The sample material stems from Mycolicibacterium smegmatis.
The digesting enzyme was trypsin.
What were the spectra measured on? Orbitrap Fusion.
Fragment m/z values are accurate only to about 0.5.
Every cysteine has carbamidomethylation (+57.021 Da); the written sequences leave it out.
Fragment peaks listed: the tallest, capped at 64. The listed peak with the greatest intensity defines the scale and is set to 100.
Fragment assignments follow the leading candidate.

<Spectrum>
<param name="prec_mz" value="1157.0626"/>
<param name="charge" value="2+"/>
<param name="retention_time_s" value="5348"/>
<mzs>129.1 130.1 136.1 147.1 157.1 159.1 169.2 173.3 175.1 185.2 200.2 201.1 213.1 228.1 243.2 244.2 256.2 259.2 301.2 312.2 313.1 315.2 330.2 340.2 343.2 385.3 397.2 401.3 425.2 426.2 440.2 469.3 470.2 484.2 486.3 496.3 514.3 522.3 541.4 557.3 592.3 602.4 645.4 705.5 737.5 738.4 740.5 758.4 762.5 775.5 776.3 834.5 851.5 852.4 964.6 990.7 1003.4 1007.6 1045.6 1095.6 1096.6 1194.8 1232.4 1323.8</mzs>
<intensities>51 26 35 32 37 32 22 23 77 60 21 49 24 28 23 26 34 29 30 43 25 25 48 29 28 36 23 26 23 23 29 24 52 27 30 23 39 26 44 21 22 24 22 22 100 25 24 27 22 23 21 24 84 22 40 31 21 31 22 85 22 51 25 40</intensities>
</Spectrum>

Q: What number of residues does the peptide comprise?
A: Length: 21 residues.

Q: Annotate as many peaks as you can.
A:
175.1	y1
312.2	y2
470.2	y4
541.4	y5
737.5	y7
851.5	y8
964.6	y9
1095.6	y10
1194.8	y11
1323.8	y12
185.2	b2
256.2	b3
385.3	b4
514.3	b5
834.5	y8-NH3
496.3	b5-H2O
758.4	b7-H2O
228.1	a3
157.1	a2 or y1-H2O
738.4	y7 iso1
852.4	y8 iso1
1096.6	y10 iso1

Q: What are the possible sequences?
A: ALAEEFDVDEVMINPVASAHR (confidence 0.99)

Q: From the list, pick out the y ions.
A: y1, y2, y4, y5, y7, y8, y9, y10, y11 and y12.

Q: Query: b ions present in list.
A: b2, b3, b4 and b5.

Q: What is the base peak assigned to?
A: m/z 737.5 = y7; the last 7 residues (PVASAHR), charge 1+.